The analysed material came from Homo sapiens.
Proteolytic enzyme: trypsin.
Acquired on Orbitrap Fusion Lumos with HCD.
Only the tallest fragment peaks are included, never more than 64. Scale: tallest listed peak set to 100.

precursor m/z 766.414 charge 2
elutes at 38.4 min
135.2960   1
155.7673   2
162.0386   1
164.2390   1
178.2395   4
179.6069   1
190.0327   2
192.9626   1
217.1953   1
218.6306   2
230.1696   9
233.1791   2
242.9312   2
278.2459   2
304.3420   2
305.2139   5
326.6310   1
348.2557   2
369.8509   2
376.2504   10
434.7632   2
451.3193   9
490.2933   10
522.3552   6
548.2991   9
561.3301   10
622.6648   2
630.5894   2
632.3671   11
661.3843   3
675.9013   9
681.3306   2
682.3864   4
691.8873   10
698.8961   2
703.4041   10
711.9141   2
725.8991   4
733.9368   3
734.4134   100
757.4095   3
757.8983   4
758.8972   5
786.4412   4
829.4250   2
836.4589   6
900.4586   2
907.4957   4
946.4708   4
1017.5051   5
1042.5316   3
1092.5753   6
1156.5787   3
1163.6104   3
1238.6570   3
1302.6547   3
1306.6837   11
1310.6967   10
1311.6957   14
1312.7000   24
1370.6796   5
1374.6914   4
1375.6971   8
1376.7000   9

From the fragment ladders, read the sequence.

The neutral mass calculated from the precursor m/z 766.414 and charge 2+ is 1530.813 Da.

y ladder (C-terminus first), start = water + proton (19.018):
y1 451.3193: +432.3015 = K(+304.21)
y2 522.3552: +71.0359 = A
y3 682.3864: +160.0312 = C(+57.02)
y4 829.4250: +147.0386 = M(+15.99)
y5 900.4586: +71.0336 = A
y7 1042.5316: +142.0730 = maybe A + A
y8 1156.5787: +114.0471 = N
What is left from the last y ion to MH+: 375.24 = A with the terminal +304.21

b series from the N-terminal end, starting value H+ (1.007):
b1 376.2504: +375.2431 = A with the terminal +304.21
b2 490.2933: +114.0429 = N
b3 561.3301: +71.0368 = A
b4 632.3671: +71.0370 = A
b5 703.4041: +71.0370 = A

The peptide in the match is [TMTpro]-ANAAAM[Oxidation]C[Carbamidomethyl]AK[TMTpro], at 1530.814 Da by calculation.

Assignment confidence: 99%
Peak identities: 451.3193 [y1], 522.3552 [y2], 682.3864 [y3], 829.4250 [y4], 900.4586 [y5], 1042.5316 [y7], 1156.5787 [y8], 376.2504 [b1], 490.2933 [b2], 561.3301 [b3], 632.3671 [b4], 703.4041 [b5], 836.4589 [y5-CH4SO], 907.4957 [y6-CH4SO], 1092.5753 [y8-CH4SO], 786.4412 [b6-CH4SO], 946.4708 [b7-CH4SO], 1017.5051 [b8-CH4SO], 348.2557 [a1], 734.4134 [precursor-CH4SO²⁺], 757.4095 [precursor-H2O²⁺], 757.8983 [precursor-NH3²⁺], 305.2139 [intact tag]